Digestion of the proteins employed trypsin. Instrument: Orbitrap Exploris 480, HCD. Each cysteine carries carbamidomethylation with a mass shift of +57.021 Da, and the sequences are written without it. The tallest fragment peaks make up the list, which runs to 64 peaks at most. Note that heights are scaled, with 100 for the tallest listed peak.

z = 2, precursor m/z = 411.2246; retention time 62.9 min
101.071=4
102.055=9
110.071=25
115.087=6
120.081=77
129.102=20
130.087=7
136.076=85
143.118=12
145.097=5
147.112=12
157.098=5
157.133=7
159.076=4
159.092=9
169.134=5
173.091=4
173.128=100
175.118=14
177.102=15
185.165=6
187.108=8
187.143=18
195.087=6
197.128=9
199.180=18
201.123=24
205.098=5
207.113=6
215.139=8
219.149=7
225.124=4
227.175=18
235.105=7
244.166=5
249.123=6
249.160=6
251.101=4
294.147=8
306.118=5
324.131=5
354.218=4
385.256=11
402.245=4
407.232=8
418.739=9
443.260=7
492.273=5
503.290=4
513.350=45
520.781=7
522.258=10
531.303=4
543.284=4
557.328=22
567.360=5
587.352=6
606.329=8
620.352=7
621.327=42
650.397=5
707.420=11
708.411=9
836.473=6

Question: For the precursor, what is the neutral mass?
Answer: In daltons, 820.435, from (m/z − 1.00728) × 2.

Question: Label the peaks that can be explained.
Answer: 147.112 -> y1; 294.147 -> y2; 407.232 -> y3; 522.258 -> y4; 621.327 -> y5; 201.123 -> b2; 129.102 -> y1-H2O; 130.087 -> y1-NH3; 557.328 -> y5-CH4SO; 173.128 -> a2

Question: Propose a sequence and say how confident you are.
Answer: SIVDLM(ox)K 98%

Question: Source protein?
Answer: DUF3597 domain-containing protein (RL2199, Q1MH76, Rhizobium johnstonii), residues 88 to 94 (shared; other genes: 20).

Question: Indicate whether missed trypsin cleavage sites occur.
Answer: Missed cleavages: none.